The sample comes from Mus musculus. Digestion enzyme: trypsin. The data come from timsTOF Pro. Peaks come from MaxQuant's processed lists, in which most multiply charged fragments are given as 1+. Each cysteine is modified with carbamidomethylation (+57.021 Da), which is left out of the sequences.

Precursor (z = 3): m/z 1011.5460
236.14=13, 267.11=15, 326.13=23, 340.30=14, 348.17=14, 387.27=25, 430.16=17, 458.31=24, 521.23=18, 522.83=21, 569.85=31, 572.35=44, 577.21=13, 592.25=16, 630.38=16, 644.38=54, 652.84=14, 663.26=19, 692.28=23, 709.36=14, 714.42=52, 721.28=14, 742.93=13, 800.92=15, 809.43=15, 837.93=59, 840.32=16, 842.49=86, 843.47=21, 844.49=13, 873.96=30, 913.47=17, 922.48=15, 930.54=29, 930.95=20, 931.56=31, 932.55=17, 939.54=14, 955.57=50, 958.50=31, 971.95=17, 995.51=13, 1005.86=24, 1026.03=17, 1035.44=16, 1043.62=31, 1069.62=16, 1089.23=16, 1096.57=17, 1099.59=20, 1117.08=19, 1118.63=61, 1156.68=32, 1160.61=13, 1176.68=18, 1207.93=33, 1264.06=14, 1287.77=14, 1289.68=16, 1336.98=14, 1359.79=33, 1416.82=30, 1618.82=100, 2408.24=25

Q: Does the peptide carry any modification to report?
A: No, there is none to report.

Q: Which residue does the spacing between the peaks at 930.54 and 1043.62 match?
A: A difference of 113.08 is observed; it matches leucine or isoleucine (L/I), residue mass 113.08.

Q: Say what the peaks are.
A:
387.27: y3
458.31: y4
572.35: y5
714.42: y7
842.49: y8
955.57: y9
1118.63: y10
652.84: y12++
809.43: y15++
837.93: y16++
995.51: y19++
267.11: b2
930.54: b8
1043.62: b9
1287.77: b11
644.38: b11++
922.48: b17++
800.92: y15-NH3++
1099.59: y21-H2O++
348.17: b3-H2O
569.85: b10-H2O++
913.47: b17-H2O++
1005.86: precursor-NH3+++
663.26: int(PSEDAY)

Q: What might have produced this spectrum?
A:
* EHVPQLLLLLMAGPSEDAYLQAANALVR [confident]

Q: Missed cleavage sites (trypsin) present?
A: No site was missed.

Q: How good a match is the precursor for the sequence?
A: The calculated value is m/z 1011.5461, and the resulting error is -0.1 ppm.

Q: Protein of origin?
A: Collagen alpha-3(VI) chain (Col6a3, E9PWQ3), residues 740 to 767.

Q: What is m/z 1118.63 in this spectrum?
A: m/z 1118.63 represents y10, namely the last 10 residues (YLQAANALVR), charge 1+.